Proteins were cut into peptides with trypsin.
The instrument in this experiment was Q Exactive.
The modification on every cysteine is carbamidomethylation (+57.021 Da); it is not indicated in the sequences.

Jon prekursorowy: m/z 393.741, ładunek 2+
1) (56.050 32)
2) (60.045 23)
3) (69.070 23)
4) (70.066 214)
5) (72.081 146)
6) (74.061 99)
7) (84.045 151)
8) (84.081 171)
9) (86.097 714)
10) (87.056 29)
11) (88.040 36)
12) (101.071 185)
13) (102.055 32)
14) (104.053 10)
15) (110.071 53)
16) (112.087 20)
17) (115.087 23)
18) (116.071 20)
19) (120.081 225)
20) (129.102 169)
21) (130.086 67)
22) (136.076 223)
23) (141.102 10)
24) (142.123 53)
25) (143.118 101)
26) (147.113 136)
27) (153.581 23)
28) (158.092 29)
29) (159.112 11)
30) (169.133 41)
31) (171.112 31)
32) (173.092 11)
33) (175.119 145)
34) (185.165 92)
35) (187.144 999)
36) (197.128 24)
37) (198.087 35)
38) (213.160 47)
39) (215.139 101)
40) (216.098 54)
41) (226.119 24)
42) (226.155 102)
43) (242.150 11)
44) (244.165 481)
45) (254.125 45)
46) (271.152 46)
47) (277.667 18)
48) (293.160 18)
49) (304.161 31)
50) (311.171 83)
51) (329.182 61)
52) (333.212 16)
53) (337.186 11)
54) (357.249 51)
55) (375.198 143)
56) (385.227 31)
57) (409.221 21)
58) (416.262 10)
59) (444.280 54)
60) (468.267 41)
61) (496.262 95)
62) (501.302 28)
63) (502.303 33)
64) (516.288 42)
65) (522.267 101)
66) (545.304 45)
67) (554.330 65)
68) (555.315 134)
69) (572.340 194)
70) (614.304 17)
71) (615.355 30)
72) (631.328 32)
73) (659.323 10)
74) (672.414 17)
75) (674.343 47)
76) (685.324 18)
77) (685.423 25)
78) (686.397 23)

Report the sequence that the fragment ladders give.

Taking the precursor at m/z 393.741 with its charge of 2+, we get a neutral mass of 785.467 Da.

y ions in order from the C-terminus, measured from water plus a proton (19.018):
y1 147.113: +128.095 = K
y2 244.165: +97.052 = P
y3 357.249: +113.084 = L/I
y4 444.280: +87.031 = S
y5 572.340: +128.060 = Q
y6 685.423: +113.083 = L/I
Last y -> MH+ (whole peptide): 101.05 = T

Sequence matched: TIQSLPK (theoretical mass 785.465 Da). The ladders do not distinguish L from I.

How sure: very high
Peak assignments:
187.144: a(2)
86.097: immonium L/I
244.165: y(2)
70.066: immonium P
572.340: y(5)
101.071: immonium Q
84.081: immonium K-NH3
129.102: y(1)-H2O
84.045: immonium Q-NH3
147.113: y(1)
555.315: y(5)-NH3
226.155: y(2)-H2O
215.139: b(2)
74.061: a(1)
311.171: internal IQS-H2O
130.086: y(1)-NH3
554.330: y(5)-H2O
329.182: internal IQS
216.098: internal QS
444.280: y(4)
357.249: y(3)
198.087: internal QS-H2O
385.227: precursor-NH3++
685.423: y(6)
197.128: b(2)-H2O
60.045: immonium S
277.667: y(5)-H2O++
242.150: internal IQ